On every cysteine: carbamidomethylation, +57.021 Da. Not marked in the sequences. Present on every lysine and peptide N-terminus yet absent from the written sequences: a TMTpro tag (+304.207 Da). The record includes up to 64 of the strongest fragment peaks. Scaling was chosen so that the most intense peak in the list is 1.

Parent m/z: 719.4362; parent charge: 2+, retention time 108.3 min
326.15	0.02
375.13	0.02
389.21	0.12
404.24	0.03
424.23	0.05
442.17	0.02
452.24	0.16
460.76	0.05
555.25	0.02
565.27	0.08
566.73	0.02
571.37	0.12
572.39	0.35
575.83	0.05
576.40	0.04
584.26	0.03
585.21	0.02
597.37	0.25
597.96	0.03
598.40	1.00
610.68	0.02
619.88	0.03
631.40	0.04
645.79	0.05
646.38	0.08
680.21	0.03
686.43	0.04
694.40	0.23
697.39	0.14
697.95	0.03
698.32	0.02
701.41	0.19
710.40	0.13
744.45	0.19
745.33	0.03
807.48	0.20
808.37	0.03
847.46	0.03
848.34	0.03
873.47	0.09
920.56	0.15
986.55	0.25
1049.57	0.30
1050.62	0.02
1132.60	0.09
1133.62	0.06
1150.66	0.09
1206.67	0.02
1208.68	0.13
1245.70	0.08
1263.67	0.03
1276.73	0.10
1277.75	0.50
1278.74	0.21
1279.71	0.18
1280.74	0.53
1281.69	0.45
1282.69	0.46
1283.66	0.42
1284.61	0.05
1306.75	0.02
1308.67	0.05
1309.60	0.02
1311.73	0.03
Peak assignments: 389.21 -> y(3)+ | 424.23 -> a(1)+ | 452.24 -> b(1)+ | 565.27 -> b(2)+ | 631.40 -> y(5)+ | 694.40 -> b(3)+ | 710.40 -> parent-H2O++ | 744.45 -> y(6)+ | 745.33 -> y(6)+ isotope | 807.48 -> b(4)+ | 808.37 -> b(4)+ isotope | 873.47 -> y(7)+ | 920.56 -> b(5)+ | 986.55 -> y(8)+ | 1049.57 -> b(6)+ | 1050.62 -> b(6)+ isotope | 1132.60 -> b(7)-H2O+ | 1133.62 -> b(7)-H2O+ isotope | 1150.66 -> b(7)+ | 1245.70 -> b(8)-H2O+ | 1263.67 -> b(8)+
Possible peptides:
* FLELLETIR [very high, 99%]
Modifications: only the fixed ones; Formula: C61[13C]7H113N13[15N]2O18; Theoretical neutral mass: 1436.8564 Da; Share of listed intensity explained: 29%; Bonds covered: 8 of 8; Protein: Ribosomal protein uS12 methylthiotransferase RimO (rimO, A0ABY3WJX8); Location: 326-334; Species: Streptomyces formicae; Observed mass: 1436.858 Da

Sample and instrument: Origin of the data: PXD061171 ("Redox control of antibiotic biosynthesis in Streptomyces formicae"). Biological source: Streptomyces formicae. The sample: material: whole-cell biomass; medium: SFM agar; time: 5 days growth. The digesting enzyme was trypsin. Instrument and fragmentation method: Orbitrap Eclipse, CID. Fragments were measured at unit resolution, so match them within 0.5 m/z.